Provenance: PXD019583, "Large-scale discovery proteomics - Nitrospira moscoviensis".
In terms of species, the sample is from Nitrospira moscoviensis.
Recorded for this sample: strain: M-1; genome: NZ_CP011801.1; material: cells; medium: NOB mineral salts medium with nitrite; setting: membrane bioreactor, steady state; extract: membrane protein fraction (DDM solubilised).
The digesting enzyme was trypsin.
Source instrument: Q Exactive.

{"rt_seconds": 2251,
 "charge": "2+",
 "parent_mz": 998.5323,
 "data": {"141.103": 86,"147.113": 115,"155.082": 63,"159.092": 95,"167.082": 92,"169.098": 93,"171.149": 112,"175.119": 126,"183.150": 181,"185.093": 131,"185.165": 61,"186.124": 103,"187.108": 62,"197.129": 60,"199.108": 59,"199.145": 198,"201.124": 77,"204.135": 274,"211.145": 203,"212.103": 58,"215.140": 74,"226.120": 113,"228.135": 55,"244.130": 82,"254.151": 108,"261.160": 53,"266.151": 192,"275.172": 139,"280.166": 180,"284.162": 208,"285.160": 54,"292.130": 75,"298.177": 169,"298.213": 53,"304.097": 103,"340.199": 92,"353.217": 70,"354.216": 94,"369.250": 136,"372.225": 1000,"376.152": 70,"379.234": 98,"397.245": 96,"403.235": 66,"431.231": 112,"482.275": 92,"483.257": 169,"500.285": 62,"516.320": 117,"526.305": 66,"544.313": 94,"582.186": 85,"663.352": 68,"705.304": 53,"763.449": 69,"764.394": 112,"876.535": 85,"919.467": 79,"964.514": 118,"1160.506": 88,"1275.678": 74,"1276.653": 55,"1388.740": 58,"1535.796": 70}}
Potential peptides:
* LPSVFLM[Oxidation]DLSLTYQPAGK (confidence 0.99)
Theoretical neutral mass: 1995.0387 Da
Intensity explained: 71%
Backbone bonds with an ion: 13 of 17
Organism: Nitrospira moscoviensis
Observed mass: 1995.050 Da
Fragment matches: int(PA-CO) at 141.103; y1 at 147.113; int(PS-H2O) at 167.082; int(PA) at 169.098; a2 at 183.150; int(PS) at 185.093; y2-H2O at 186.124; y2-NH3 at 187.108; int(LT-H2O) at 197.129; int(LS) at 201.124; y2 at 204.135; b2 at 211.145; int(LT) at 215.140; int(QP) at 226.120; int(FL) at 261.160; int(PSV-H2O) at 266.151; y3 at 275.172; b3-H2O at 280.166; int(PSV) at 284.162; int(YQ) at 292.130; b3 at 298.177; y4-H2O at 354.216; a4 at 369.250; y4 at 372.225; int(LM[Oxidation]D) at 376.152; b4-H2O at 379.234; b4 at 397.245; int(PSVF) at 431.231; y5-NH3 at 483.257; y5 at 500.285; a5 at 516.320; b5-H2O at 526.305; b5 at 544.313; y6 at 663.352; y7 at 764.394; b8 at 919.467; y9 at 964.514; y13-CH4SO at 1388.740